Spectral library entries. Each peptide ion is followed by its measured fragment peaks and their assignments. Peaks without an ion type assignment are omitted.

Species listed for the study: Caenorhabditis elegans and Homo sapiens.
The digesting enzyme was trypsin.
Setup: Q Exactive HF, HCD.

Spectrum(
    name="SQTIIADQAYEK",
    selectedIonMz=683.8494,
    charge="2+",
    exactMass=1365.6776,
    mz=np.array([101.072, 102.055, 129.102, 130.087, 136.076, 147.113, 199.071, 216.099, 258.144, 276.159, 299.136, 300.119, 315.130, 317.146, 412.219, 439.220, 510.256, 621.289, 638.312, 753.335, 824.378, 937.465, 1050.542, 1151.593]),
    intensity=np.array([36, 18, 53, 47, 52, 76, 17, 100, 18, 15, 65, 19, 17, 40, 18, 26, 18, 15, 14, 22, 43, 51, 14, 25]),
    ann=["immonium Q", "immonium E", "y1-18", "y1-17", "immonium Y", "y1", "b2-17", "b2", "y2-18", "y2", "b3-18", "b3-17", "internal-ADQ", "b3", "b4-18", "y3", "y4", "y5-17", "y5", "y6", "y7", "y8", "y9", "y10"]
)
ID confidence: 99%

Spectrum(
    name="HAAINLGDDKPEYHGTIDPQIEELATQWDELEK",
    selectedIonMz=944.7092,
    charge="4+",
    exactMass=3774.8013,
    mz=np.array([259.092, 262.130, 276.155, 280.140, 339.203, 372.179, 389.239, 393.224, 431.155, 468.248, 507.269, 518.283, 573.942, 597.289, 620.354, 633.309, 649.979, 725.017, 781.375, 792.398, 805.727, 806.060, 819.389, 848.739, 860.409, 907.429, 916.955, 930.423, 947.450, 965.461, 974.466, 1035.522, 1048.496, 1087.021, 1101.525, 1119.531, 1143.557, 1232.614, 1272.602, 1361.659, 1490.709, 1947.931]),
    intensity=np.array([17, 18, 13, 25, 16, 16, 16, 25, 12, 16, 21, 23, 10, 18, 21, 29, 49, 62, 14, 19, 12, 19, 56, 12, 13, 26, 13, 19, 25, 19, 100, 15, 72, 58, 14, 73, 11, 27, 12, 23, 22, 11]),
    ann=["internal-EE", "b3-18", "y2", "b3", "internal-PQI", "internal-IEE", "y3", "b4", "internal-WDE", "internal-PQIE", "b5", "y4", "b16(3+)", "internal-PQIEE", "b6", "y5", "b18(3+)", "b20(3+)", "b14(2+)", "b8", "b22(3+)", "b22(3+) M+1", "y6", "b23(3+)", "b16(2+)", "b9", "b17(2+)", "y7-17", "y7", "b18-18(2+)", "b18(2+)", "b10", "y8", "b20(2+)", "y9-18", "y9", "b21(2+)", "y10", "b23(2+)", "y11", "y12", "b18"]
)
ID confidence: 99%